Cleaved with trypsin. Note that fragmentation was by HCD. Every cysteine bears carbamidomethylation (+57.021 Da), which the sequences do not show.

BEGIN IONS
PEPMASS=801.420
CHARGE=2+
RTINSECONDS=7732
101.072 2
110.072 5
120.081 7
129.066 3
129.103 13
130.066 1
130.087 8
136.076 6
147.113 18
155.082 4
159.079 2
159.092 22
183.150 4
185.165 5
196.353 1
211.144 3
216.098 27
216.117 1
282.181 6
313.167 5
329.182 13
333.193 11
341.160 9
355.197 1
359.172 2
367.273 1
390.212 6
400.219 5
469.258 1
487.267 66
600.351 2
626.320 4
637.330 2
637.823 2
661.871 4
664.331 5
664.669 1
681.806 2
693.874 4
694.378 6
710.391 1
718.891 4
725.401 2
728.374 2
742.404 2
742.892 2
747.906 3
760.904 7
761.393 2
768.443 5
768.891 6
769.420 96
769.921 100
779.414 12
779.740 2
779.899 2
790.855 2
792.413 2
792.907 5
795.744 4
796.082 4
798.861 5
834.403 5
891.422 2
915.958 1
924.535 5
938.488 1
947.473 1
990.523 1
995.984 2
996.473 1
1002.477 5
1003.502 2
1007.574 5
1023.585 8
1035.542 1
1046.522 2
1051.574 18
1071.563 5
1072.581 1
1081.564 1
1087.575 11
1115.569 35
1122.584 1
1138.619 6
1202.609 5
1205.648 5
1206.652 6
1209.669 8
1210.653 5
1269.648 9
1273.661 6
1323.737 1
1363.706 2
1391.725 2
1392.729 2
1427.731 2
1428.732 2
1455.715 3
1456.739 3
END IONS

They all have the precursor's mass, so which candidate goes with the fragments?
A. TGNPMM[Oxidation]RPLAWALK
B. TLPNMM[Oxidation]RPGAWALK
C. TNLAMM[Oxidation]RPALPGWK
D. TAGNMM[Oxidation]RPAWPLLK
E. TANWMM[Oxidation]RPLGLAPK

The answer is C.

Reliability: 85%
Runners-up: TNLAM[Oxidation]MRPALPGWK 15%
Peak annotations for the first candidate: y1 (147.113), y2 (333.193), y3 (390.212), y4 (487.267), y5 (600.351), y7 (768.443), y8 (924.535), y9 (1071.563), y10 (1202.609), y11 (1273.661), y11++ (637.330), y12++ (693.874), b2 (216.098), b3 (329.182), b4 (400.219), b7 (834.403), b9 (1002.477), b10 (1115.569), b12 (1269.648), b13 (1455.715), b13++ (728.374), y1-H2O (129.103), y1-NH3 (130.087), y4-H2O (469.258), y9-CH4SO (1007.574), y10-CH4SO (1138.619), y12-CH4SO++ (661.871), b9-CH4SO (938.488), b10-CH4SO (1051.574), b12-CH4SO (1205.648), b12-H2O++ (626.320), b13-CH4SO (1391.725), a10 (1087.575), a13 (1427.731), precursor-CH4SO++ (769.420), precursor-H2O++ (792.413), precursor-NH3++ (792.907), internal PAL (282.181), internal PGW (341.160), imm W (159.092), y12++ 13C (694.378), precursor-CH4SO++ 13C (769.921), b12-CH4SO 13C (1206.652), b13-CH4SO 13C (1392.729), a13 13C (1428.732)